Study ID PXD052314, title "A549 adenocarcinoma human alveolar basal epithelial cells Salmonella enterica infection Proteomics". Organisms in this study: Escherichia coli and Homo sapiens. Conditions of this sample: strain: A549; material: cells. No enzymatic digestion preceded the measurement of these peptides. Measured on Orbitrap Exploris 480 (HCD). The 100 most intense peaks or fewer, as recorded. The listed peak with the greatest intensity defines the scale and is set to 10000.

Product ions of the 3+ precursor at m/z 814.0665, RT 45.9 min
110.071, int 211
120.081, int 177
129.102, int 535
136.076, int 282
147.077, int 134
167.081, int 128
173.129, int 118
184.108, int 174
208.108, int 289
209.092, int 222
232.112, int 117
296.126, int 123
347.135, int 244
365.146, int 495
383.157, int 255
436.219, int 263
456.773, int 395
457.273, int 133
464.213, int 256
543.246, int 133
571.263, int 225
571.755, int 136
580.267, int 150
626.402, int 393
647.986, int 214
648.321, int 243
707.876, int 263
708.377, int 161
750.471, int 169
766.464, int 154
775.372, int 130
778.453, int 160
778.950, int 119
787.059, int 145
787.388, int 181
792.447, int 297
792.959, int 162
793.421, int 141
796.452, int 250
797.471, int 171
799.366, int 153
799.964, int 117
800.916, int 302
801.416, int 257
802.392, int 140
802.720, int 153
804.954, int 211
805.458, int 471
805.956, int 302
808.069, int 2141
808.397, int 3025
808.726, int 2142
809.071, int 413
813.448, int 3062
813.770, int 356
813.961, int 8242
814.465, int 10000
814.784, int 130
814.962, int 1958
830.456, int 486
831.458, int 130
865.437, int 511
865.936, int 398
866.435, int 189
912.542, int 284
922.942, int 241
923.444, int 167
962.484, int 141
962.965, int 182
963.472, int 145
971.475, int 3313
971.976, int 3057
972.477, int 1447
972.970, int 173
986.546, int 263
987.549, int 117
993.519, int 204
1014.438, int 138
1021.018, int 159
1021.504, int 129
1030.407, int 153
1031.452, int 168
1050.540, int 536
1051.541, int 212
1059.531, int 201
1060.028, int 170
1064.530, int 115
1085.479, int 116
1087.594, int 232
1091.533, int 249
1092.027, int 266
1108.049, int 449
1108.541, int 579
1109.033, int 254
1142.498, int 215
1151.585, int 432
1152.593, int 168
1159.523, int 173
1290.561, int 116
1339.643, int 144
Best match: QPSSVPDEWGTTQDGQTRPRVV, probability 0.99
Formula: C103H162N32O37
Theoretical neutral mass: 2439.1779 Da
Precursor mass error: -0.1 ppm
Taxon: Homo sapiens
Measured neutral mass: 2439.178 Da
Stretches of unproven order: Q1-P2, G10-D14, G15-T17, R18-V22
Interpreted peaks: 626.402 y(5), 912.542 y(8), 456.773 y(8)++, 707.876 y(13)++, 800.916 y(14)++, 865.437 y(15)++, 922.942 y(16)++, 971.475 y(17)++, 1021.018 y(18)++, 1064.530 y(19)++, 1108.049 y(20)++, 962.484 y(17)-H2O++, 962.965 y(17)-NH3++, 208.108 b(2)-H2O, 209.092 b(2)-NH3, 296.126 b(3)-NH3, 383.157 b(4)-NH3, 808.069 precursor-H2O+++, 457.273 y(8)++ 13C, 708.377 y(13)++ 13C, 801.416 y(14)++ 13C, 808.397 precursor-H2O+++ 13C, 808.726 precursor-H2O+++ 13C2, 865.936 y(15)++ 13C, 866.435 y(15)++ 13C2, 923.444 y(16)++ 13C, 963.472 y(17)-NH3++ 13C, 971.976 y(17)++ 13C, 972.477 y(17)++ 13C2, 972.970 y(17)++ 13C3, 1108.541 y(20)++ 13C
Looks chimeric with: QMGTNRGASQAGMTGYGM(ox)PRQIL/3 at m/z 814.39, with 830.456 y(7), 993.519 y(8), 1050.540 y(9), 1151.585 y(10), 1159.523 b(12)